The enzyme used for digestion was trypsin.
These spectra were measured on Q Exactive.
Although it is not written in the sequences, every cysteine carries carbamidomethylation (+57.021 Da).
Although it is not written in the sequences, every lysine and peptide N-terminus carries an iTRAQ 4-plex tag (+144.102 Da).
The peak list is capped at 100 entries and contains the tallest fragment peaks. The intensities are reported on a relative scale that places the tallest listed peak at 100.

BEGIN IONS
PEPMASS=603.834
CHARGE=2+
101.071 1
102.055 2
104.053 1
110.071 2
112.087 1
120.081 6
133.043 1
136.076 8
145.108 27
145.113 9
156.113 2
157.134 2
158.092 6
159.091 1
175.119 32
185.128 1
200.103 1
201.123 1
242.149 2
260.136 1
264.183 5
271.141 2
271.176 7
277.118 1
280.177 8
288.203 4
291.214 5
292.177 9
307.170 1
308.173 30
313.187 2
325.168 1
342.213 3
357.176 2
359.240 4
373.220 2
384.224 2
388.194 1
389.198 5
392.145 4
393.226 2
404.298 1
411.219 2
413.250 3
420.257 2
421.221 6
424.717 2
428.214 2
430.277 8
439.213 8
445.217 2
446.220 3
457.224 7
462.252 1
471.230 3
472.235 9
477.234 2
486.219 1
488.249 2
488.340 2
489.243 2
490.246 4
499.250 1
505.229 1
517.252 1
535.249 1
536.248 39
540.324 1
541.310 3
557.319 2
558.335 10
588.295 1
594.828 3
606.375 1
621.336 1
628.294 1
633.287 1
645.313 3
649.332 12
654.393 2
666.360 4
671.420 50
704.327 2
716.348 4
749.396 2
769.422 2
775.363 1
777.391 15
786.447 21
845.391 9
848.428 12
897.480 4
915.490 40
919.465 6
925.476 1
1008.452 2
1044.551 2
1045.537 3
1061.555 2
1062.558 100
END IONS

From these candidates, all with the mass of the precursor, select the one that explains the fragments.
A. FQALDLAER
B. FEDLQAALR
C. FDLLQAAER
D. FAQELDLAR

Best fit: B
Tally of matched b and y ions: 3 for A, 15 for B, 3 for C and 5 for D.

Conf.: confident
Peak annotations: 175.119 (y1), 288.203 (y2), 359.240 (y3), 430.277 (y4), 558.335 (y5), 671.420 (y6), 786.447 (y7), 915.490 (y8), 292.177 (b1), 421.221 (b2), 536.248 (b3), 649.332 (b4), 777.391 (b5), 848.428 (b6), 919.465 (b7), 158.092 (y1-NH3), 271.176 (y2-NH3), 342.213 (y3-NH3), 413.250 (y4-NH3), 541.310 (y5-NH3), 654.393 (y6-NH3), 769.422 (y7-NH3), 897.480 (y8-H2O), 264.183 (a1), 393.226 (a2), 621.336 (a4), 749.396 (a5), 594.828 (p-H2O^2), 157.134 (AL-CO internal), 185.128 (AL internal), 200.103 (QA internal), 242.149 (LQ internal), 271.141 (QAA internal), 313.187 (LQA internal), 357.176 (DLQ internal), 384.224 (LQAA internal), 428.214 (DLQA internal), 486.219 (EDLQ internal), 101.071 (imm. Q), 102.055 (imm. E), 112.087 (imm. R-NH3), 120.081 (imm. F), 145.108 (cleaved tag)